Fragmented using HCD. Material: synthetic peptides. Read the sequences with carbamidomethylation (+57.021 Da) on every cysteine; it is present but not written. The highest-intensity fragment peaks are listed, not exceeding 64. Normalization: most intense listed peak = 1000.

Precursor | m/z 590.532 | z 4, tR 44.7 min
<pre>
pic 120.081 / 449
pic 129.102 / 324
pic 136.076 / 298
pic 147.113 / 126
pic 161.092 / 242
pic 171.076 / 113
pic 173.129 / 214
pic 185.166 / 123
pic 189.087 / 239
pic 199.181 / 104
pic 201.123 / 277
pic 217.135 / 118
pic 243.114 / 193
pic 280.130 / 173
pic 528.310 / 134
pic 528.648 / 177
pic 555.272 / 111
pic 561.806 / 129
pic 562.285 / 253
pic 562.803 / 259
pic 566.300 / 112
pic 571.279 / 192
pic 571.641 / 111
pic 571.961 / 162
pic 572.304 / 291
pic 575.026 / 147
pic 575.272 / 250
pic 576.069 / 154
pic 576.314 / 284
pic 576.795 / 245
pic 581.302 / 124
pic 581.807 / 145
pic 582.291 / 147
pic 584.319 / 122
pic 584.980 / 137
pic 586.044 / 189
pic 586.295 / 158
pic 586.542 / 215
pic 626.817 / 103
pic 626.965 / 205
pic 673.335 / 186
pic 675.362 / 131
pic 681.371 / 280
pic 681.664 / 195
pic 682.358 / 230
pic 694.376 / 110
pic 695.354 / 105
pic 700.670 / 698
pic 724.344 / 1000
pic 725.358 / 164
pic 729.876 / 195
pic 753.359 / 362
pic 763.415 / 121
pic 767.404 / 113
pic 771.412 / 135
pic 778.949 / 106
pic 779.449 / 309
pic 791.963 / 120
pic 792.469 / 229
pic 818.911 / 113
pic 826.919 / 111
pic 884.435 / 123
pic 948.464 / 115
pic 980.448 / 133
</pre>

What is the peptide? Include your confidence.
TSAGFQDGHIWYSIFSRCAR
Assignment confidence: 99%

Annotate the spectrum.
Imm-F 120.08
Imm-Y 136.08
a2 161.09
b2-H2O 171.08
b2 189.09
y4 562.29
y9-H2O++ 571.28
prec-H2O++++ 586.04
prec-H2O++++ iso1 586.30
prec-H2O++++ iso2 586.54
y10++ 673.34
y16+++ 681.66
y17+++ 700.67
y18+++ 724.34
y11++ 729.88
y19+++ 753.36
y13++ 826.92
y14++ 884.44
y15++ 948.46